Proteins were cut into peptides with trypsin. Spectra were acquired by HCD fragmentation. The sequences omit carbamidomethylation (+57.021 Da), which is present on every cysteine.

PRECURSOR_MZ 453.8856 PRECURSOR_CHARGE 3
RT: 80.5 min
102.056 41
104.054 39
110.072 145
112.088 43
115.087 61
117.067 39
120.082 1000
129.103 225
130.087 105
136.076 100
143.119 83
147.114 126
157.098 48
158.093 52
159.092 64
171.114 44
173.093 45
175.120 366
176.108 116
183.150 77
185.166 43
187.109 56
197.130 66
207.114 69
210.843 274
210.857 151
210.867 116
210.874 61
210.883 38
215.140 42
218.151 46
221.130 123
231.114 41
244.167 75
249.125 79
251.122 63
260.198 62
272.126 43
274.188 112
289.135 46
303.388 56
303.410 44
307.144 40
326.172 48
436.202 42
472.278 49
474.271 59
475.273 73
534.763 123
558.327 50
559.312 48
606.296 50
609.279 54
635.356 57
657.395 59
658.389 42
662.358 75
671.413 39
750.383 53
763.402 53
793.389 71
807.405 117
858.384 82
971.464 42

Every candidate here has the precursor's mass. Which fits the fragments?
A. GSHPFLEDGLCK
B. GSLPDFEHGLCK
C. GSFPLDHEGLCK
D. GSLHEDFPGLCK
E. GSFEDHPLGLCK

GSFPLDHEGLCK, choice C. Matches among the b and y ions: 2 for A, 2 for B, 6 for C, 2 for D and 3 for E.

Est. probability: 99%
Fragment annotation: 120.08 -> imm(F), 129.10 -> y1-H2O, 110.07 -> imm(H), 147.11 -> y1, 534.76 -> y9 2+, 130.09 -> y1-NH3, 858.38 -> y7, 606.30 -> y5, 326.17 -> internal-PLD, 289.14 -> y2-H2O, 971.46 -> y8, 102.06 -> imm(E), 307.14 -> y2, 117.07 -> a2